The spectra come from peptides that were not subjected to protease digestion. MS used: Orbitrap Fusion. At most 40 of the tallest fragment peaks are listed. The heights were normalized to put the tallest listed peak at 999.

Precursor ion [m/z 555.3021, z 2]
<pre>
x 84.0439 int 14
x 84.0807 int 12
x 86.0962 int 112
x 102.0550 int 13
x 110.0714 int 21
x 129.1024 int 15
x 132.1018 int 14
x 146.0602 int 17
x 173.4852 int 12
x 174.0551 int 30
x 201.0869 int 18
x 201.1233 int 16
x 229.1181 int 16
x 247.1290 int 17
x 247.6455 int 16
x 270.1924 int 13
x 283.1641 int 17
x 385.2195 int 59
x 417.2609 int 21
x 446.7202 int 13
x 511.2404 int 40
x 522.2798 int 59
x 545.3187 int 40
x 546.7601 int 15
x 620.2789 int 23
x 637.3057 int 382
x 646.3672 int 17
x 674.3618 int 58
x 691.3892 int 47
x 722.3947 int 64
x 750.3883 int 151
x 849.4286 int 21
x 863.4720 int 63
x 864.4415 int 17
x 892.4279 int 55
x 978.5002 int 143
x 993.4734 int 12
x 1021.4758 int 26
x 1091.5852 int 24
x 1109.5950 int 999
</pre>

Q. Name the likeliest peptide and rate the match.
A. RLDHDIIDL, firm, 99%

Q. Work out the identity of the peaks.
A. {"1109.60": "precursor", "637.31": "b5", "750.39": "b6", "978.50": "b8", "86.10": "Imm-L/I", "722.39": "a6", "863.47": "b7", "522.28": "b4", "385.22": "b3", "620.28": "b5-NH3", "110.07": "Imm-H", "247.13": "y2", "229.12": "y2-H2O", "132.10": "y1", "270.19": "b2"}

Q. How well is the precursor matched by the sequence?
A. Referenced to the computed m/z of 555.3011, the error is +1.8 ppm.